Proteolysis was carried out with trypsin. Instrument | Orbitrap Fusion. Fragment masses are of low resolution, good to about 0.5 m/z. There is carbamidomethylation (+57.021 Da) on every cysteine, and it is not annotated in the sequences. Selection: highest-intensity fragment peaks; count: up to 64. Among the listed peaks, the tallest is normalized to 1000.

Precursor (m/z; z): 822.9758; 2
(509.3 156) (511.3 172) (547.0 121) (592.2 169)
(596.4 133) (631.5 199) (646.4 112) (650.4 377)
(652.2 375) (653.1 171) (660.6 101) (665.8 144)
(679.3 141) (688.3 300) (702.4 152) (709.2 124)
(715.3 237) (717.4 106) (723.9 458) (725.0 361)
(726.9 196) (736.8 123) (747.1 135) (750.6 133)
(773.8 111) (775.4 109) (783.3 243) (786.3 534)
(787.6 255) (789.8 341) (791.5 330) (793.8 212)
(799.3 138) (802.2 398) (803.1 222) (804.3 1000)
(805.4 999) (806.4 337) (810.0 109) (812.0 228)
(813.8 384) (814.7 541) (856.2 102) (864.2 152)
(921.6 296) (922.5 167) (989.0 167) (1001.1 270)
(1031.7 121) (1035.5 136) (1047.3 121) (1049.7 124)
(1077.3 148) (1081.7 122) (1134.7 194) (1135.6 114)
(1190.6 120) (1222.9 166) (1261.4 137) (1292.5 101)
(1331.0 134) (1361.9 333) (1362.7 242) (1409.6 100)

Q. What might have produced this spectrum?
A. VVAGPGDKPTIVVQHK
Confidence: confident, 99%
Lower-ranked matches: none in contention

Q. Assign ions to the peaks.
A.
ion	m/z
y14^2+ or y6	723.9
parent-H2O^2+	813.8
b14	1361.9
y8	921.6
b12	1134.7
y4	511.3
b7	596.4
y9	1049.7
b12 iso1	1135.6
y15^2+	773.8